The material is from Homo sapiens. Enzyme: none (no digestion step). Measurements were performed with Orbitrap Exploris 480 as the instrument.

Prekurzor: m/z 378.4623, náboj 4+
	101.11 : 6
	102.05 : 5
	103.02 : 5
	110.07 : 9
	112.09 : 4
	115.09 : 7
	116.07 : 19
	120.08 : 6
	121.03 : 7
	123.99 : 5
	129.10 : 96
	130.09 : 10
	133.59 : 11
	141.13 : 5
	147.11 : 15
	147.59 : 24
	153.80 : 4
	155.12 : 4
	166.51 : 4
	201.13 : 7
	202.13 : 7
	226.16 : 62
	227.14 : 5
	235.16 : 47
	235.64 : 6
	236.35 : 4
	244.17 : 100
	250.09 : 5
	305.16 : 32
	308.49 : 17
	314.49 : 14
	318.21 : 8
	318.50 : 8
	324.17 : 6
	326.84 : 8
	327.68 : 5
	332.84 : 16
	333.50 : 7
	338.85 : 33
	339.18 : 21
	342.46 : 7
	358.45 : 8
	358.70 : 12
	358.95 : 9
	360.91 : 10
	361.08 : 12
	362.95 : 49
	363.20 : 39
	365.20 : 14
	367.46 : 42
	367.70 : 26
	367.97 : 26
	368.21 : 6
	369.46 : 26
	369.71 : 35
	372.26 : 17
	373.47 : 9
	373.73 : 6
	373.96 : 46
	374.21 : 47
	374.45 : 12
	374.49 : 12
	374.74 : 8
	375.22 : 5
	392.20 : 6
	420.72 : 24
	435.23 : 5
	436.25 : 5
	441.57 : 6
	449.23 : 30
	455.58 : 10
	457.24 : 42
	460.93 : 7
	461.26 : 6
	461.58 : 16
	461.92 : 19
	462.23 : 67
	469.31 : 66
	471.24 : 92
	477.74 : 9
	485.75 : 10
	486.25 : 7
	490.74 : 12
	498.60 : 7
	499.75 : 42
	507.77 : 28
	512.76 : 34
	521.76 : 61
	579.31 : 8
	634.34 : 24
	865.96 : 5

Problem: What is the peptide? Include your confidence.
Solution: RHGFREGTTPKPK
Chance of being right: 99%
Competing matches: nothing close

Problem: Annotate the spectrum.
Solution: 101.11 [immonium K]; 102.05 [immonium E]; 110.07 [immonium H]; 112.09 [immonium R-NH3]; 120.08 [immonium F]; 129.10 [y1-H2O]; 130.09 [y1-NH3]; 147.11 [y1]; 147.59 [b2++]; 226.16 [y2-H2O]; 227.14 [y2-NH3]; 235.16 [y4++]; 244.17 [y2]; 314.49 [b8+++]; 327.68 [b5++]; 372.26 [y3]; 373.96 [prec-H2O++++]; 374.21 [prec-NH3++++]; 392.20 [b6++]; 420.72 [b7++]; 455.58 [b12+++]; 462.23 [b8-H2O++]; 469.31 [y4]; 471.24 [b8++]; 512.76 [b9-H2O++]; 521.76 [b9++]; 634.34 [b11++]

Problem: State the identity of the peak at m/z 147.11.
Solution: It is y1 at m/z 147.11: the last residue (K), charge 1+.

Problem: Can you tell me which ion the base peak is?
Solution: m/z 244.17 represents y2, namely the last 2 residues (PK), charge 1+.